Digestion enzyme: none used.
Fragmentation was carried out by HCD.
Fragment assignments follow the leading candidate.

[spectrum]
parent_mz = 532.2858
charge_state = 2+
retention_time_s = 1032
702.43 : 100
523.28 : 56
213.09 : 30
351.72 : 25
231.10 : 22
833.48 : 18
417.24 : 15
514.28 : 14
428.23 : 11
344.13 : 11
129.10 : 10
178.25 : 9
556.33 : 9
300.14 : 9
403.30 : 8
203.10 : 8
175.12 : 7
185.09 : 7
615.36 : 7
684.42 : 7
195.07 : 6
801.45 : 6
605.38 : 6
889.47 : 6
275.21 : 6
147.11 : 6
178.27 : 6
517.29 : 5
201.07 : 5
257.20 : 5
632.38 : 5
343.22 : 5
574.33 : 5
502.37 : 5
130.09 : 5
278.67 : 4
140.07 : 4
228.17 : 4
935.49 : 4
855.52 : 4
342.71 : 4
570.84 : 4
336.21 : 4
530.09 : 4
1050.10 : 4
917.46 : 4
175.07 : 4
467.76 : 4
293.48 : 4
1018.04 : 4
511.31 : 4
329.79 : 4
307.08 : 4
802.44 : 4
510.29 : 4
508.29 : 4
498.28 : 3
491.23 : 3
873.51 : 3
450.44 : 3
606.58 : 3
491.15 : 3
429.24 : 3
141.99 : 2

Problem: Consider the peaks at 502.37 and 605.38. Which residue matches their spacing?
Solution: Difference 103.01, in line with cysteine (C) (residue mass 103.01).

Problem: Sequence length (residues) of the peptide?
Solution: It has 9 residues.

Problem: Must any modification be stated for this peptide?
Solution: Nope.

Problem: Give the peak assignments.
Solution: y1 +K = 147.11; y2 +K = 275.21; y3 +K = 403.30; y4 +V = 502.37; y5 +C = 605.38; y6 +P = 702.43; y6 2+ = 351.72; y7 +M = 833.48; y7 2+ = 417.24; y8 2+ +T = 467.76; b2 +ET = 231.10; b8 = 917.46; y1-H2O = 129.10; y1-NH3 = 130.09; y2-H2O = 257.20; b2-H2O = 213.09; b3-H2O = 344.13; a2 = 203.10; a8 = 889.47; prec-H2O 2+ = 523.28; int(PC) = 201.07; int(VK) = 228.17; int(PCV) = 300.14; int(PCVK) = 428.23; int(PCVKK) = 556.33

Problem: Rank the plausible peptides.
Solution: ETMPCVKKK (99%)

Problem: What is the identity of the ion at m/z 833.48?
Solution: The peak at m/z 833.48 is assigned to y7, which represents the last 7 residues (MPCVKKK), charge 1+.

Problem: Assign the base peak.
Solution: Peak at m/z 702.43, assigned y6: the last 6 residues (PCVKKK), charge 1+.

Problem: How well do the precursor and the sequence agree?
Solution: Calculated m/z 532.2856 implies an error of +0.4 ppm.

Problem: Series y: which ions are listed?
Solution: y1, y2, y3, y4, y5, y6, y7 and y8.